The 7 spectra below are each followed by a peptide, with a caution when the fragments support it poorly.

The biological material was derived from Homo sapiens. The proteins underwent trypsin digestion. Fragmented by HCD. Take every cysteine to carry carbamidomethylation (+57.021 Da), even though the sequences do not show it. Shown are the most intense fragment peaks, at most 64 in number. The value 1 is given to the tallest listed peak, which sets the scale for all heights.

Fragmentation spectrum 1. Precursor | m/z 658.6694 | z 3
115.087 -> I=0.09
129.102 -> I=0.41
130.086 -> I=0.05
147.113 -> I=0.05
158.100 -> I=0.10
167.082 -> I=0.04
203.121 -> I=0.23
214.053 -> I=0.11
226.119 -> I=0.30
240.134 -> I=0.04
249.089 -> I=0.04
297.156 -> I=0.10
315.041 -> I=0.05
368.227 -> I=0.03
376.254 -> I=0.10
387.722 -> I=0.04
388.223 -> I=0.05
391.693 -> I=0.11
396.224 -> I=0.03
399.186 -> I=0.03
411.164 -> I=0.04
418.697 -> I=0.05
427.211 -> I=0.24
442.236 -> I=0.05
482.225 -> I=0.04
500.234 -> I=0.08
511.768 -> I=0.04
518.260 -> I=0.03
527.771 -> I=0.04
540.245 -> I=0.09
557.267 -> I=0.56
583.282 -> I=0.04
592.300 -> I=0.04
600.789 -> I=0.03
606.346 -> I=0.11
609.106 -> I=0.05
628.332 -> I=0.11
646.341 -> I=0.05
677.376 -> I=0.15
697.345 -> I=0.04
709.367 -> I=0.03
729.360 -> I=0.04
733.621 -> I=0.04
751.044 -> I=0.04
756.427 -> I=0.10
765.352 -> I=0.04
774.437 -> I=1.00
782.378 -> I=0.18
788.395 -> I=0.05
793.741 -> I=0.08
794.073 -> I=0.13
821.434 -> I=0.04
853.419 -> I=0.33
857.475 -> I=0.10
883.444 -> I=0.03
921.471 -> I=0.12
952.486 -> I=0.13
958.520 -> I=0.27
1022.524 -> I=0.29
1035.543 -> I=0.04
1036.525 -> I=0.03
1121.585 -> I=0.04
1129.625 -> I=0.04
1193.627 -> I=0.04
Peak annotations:
147.11 → y1
376.25 → y3
606.35 → y5
677.38 → y6
774.44 → y7
387.72 → y7^2
921.47 → y8
1022.52 → y9
511.77 → y9^2
1121.59 → y10
709.37 → y13^2
442.24 → b4
557.27 → b5
782.38 → b7
391.69 → b7^2
853.42 → b8
427.21 → b8^2
952.49 → b9
600.79 → b11^2
129.10 → y1-18
130.09 → y1-17
756.43 → y7-18
857.48 → y8-64
958.52 → y9-64
240.13 → b2-17
540.25 → b5-17
765.35 → b7-17
418.70 → b8-17^2
518.26 → b10-18^2
226.12 → int. PQ
249.09 → int. TM(ox)
297.16 → int. PQA
396.22 → int. PQAV
399.19 → int. PATE
500.23 → int. PATET
628.33 → int. PATETK
Peptide call: KQNADPQAVTM(ox)PATETKK
Certainty: 0.99
Could also be: none

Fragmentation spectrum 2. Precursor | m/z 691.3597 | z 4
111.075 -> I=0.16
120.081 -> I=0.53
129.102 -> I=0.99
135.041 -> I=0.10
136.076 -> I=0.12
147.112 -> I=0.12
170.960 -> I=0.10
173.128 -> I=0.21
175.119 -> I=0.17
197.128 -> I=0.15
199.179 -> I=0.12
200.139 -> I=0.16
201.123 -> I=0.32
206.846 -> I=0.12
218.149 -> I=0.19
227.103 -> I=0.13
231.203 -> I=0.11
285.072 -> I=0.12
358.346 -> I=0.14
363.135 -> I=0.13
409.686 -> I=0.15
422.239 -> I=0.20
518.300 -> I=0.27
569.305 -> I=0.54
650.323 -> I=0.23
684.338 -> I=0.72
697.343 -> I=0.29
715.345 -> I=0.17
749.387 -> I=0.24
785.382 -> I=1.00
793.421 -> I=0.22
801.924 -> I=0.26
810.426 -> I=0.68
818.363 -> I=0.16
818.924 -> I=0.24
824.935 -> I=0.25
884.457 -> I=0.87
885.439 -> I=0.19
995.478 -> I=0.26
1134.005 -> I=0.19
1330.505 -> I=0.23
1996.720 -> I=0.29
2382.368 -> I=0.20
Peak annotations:
147.11 → y1
218.15 → y2
422.24 → y4
569.31 → y5
684.34 → y6
785.38 → y7
884.46 → y8
697.34 → b6
810.43 → b7
818.92 → b14^2
129.10 → y1-18
200.14 → y2-18
995.48 → y9-17
793.42 → b7-17
201.12 → a2
227.10 → int. PE
120.08 → imm. F
136.08 → imm. Y
Peptide call: DLKPENLLIDHQGYIQVTDFGFAK at M+1
Certainty: 0.90
Could also be: none

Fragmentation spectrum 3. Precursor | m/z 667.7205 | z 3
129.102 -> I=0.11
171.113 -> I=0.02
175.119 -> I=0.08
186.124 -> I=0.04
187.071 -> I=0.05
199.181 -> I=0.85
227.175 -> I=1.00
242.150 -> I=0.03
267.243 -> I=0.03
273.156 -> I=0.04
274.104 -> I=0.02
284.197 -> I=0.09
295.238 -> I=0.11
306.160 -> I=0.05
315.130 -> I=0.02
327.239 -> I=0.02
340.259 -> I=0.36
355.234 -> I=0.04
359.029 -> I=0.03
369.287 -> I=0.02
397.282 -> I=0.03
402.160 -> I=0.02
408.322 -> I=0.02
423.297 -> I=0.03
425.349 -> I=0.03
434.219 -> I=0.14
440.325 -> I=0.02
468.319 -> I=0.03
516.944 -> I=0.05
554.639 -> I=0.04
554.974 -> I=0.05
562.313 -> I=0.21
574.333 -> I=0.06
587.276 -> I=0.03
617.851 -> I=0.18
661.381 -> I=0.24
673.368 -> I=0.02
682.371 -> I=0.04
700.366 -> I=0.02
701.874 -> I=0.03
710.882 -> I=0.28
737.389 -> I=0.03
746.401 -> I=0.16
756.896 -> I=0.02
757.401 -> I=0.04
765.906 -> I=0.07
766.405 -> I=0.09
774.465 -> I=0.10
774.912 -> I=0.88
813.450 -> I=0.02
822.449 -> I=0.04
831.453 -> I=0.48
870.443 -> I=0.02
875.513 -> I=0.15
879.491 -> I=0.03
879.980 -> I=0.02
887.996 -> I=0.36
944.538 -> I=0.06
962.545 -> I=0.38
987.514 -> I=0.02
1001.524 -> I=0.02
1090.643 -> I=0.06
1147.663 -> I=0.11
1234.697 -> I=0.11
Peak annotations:
175.12 → y1
306.16 → y2
434.22 → y3
562.31 → y4
661.38 → y5
774.47 → y6
875.51 → y7
962.55 → y8
1090.64 → y9
1147.66 → y10
574.33 → y10^2
1234.70 → y11
617.85 → y11^2
682.37 → y12^2
710.88 → y13^2
746.40 → y14^2
774.91 → y15^2
831.45 → y16^2
554.64 → y16^3
888.00 → y17^2
944.54 → y18^2
227.18 → b2
340.26 → b3
673.37 → y12-18^2
701.87 → y13-18^2
737.39 → y14-18^2
765.91 → y15-18^2
766.41 → y15-17^2
822.45 → y16-18^2
199.18 → a2
171.11 → int. LG
186.12 → int. GK
187.07 → int. GE
242.15 → int. LGA
273.16 → int. SGK
274.10 → int. GES
284.20 → int. LLG
315.13 → int. GAGE
355.23 → int. LLGA
397.28 → int. LLLG
554.97 → y16^3 iso1
Peptide call: LLLLGAGESGKSTIVKQMR
Certainty: 0.99
Could also be: none

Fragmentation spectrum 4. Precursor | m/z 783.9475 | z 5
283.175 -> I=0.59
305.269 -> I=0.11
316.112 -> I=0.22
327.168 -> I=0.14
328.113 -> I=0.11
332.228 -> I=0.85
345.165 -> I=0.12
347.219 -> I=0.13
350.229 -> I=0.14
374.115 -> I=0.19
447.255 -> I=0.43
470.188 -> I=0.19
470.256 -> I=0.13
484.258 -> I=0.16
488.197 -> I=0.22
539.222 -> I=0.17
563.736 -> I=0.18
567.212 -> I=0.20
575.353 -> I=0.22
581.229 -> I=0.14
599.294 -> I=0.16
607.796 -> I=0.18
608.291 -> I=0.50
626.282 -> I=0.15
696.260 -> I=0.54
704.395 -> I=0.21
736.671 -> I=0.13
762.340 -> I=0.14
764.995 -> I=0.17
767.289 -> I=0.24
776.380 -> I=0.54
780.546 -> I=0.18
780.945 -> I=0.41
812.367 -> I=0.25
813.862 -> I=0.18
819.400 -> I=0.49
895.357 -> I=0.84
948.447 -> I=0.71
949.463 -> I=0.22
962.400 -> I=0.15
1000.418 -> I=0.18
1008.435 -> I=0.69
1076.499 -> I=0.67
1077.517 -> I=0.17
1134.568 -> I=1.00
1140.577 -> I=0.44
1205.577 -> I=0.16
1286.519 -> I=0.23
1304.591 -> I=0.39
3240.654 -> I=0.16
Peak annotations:
332.23 → y3
447.26 → y4
575.35 → y5
704.40 → y6
948.45 → y8
1077.52 → y9
962.40 → y16^2
765.00 → y20^3
1304.59 → y23^2
316.11 → b3
567.21 → b5
696.26 → b6
767.29 → b7
895.36 → b8
1008.44 → b9
626.28 → b11^2
812.37 → b15^2
539.22 → a5
780.55 → p-17^5
283.18 → int. PGK
488.20 → int. DEKD
Peptide call: DAENHEAQLKN(deam)GSLDSPGKQDTEEDEEEDEKDKGK
Certainty: 0.90
Could also be: none

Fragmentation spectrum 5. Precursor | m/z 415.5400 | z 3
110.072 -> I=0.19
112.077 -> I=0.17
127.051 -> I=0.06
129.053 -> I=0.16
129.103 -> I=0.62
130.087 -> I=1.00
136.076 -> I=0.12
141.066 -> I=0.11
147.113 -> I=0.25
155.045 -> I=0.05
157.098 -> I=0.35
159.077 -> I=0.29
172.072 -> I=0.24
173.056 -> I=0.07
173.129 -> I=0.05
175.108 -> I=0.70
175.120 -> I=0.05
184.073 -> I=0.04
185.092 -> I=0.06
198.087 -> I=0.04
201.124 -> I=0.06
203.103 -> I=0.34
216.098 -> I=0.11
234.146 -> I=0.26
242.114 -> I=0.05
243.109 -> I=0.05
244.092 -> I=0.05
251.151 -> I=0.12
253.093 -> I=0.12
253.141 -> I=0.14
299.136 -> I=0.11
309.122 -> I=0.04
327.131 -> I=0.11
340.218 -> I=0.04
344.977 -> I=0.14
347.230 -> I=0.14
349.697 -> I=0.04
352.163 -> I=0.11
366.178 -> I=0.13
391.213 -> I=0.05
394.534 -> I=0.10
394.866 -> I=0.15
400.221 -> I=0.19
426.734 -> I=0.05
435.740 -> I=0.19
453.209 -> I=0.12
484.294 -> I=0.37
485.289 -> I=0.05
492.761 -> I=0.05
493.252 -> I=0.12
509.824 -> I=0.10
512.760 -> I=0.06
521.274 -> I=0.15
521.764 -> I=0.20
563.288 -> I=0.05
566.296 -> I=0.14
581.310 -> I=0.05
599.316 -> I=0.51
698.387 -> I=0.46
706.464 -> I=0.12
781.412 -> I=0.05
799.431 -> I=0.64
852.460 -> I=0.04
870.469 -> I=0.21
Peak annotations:
147.11 → y1
234.15 → y2
347.23 → y3
484.29 → y4
599.32 → y5
698.39 → y6
349.70 → y6^2
799.43 → y7
400.22 → y7^2
870.47 → y8
435.74 → y8^2
493.25 → y9^2
521.76 → y10^2
203.10 → b2
129.10 → y1-18
130.09 → y1-17
581.31 → y5-18
391.21 → y7-18^2
852.46 → y8-18
426.73 → y8-18^2
512.76 → y10-18^2
563.29 → y11-18^2
185.09 → b2-18
242.11 → b3-18
175.11 → a2
141.07 → int. TG-18
159.08 → int. TG
173.06 → int. GN(deam)
173.13 → int. TV-28
201.12 → int. TV
244.09 → int. GN(deam)A
251.15 → int. HL
253.09 → int. DH
352.16 → int. VDH
366.18 → int. DHL
453.21 → int. TVDH
110.07 → imm. H
Peptide call: TTGN(deam)ATVDHLSK
Certainty: 0.85
Could also be: TTGNATVDHLSK at M+1 (0.05)
A deamidated peptide is hard to tell from a heavier isotope of the unmodified one.

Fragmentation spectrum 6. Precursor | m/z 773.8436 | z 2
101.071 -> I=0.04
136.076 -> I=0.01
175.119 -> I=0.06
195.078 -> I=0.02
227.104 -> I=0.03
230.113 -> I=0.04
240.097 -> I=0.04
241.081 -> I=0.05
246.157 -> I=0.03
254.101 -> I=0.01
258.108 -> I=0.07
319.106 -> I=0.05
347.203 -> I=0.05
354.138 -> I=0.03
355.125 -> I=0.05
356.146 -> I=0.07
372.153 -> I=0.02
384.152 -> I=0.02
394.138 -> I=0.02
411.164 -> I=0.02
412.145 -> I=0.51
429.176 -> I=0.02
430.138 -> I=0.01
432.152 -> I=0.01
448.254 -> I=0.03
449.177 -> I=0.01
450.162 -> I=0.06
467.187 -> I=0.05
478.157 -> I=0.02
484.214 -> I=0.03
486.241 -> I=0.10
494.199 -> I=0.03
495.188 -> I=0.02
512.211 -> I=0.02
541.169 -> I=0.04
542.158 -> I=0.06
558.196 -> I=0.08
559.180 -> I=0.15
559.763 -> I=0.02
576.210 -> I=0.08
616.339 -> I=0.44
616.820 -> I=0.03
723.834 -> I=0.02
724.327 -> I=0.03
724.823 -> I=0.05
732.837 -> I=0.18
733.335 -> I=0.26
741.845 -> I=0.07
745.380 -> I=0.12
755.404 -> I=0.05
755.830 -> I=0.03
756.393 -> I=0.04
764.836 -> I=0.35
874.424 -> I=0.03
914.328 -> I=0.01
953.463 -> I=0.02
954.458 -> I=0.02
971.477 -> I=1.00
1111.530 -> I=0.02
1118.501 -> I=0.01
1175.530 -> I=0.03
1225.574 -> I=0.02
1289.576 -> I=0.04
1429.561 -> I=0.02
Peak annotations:
175.12 → y1
246.16 → y2
347.20 → y3
448.25 → y4
616.34 → y6
745.38 → y7
874.42 → y8
971.48 → y9
486.24 → y9^2
1118.50 → y10
559.76 → y10^2
1175.53 → y11
1289.58 → y12
258.11 → b2
372.15 → b3
429.18 → b4
576.21 → b5
953.46 → y9-18
954.46 → y9-17
1111.53 → y11-64
1225.57 → y12-64
240.10 → b2-18
241.08 → b2-17
354.14 → b3-18
355.13 → b3-17
411.16 → b4-18
412.15 → b4-17
512.21 → b5-64
558.20 → b5-18
559.18 → b5-17
914.33 → b8-17
101.07 → a1
230.11 → a2
741.85 → p-64^2
764.84 → p-18^2
227.10 → int. PE
319.11 → int. NGM(ox)
356.15 → int. PEE
Peptide call: QENGM(ox)PEEPATTAR
Certainty: 0.99
Could also be: none

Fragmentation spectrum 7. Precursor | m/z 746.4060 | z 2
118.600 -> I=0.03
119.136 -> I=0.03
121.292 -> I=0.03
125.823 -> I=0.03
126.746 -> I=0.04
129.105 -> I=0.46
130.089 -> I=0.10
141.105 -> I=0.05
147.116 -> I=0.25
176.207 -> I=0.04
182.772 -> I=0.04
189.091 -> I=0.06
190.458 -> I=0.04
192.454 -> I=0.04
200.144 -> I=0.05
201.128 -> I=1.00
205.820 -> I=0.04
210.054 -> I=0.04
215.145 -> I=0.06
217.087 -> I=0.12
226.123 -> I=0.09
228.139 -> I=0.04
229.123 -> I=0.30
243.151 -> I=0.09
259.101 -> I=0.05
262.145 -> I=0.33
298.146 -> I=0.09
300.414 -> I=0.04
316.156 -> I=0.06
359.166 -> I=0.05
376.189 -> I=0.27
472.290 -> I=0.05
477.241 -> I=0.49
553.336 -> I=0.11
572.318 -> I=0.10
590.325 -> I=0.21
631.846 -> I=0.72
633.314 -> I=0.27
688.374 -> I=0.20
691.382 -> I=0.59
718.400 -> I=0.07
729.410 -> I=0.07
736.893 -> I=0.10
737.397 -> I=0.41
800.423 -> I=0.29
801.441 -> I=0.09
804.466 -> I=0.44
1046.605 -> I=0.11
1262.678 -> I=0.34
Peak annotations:
262.15 → y2
376.19 → y3
590.33 → y5
1046.61 → y9
130.09 → y1-17
736.89 → p-18^2
737.40 → p-17^2
Peptide call: STGKANKITITNDK at M+1
Certainty: 0.65
Could also be: STGKAN(deam)KITITNDK (0.25)
A deamidated peptide is hard to tell from a heavier isotope of the unmodified one.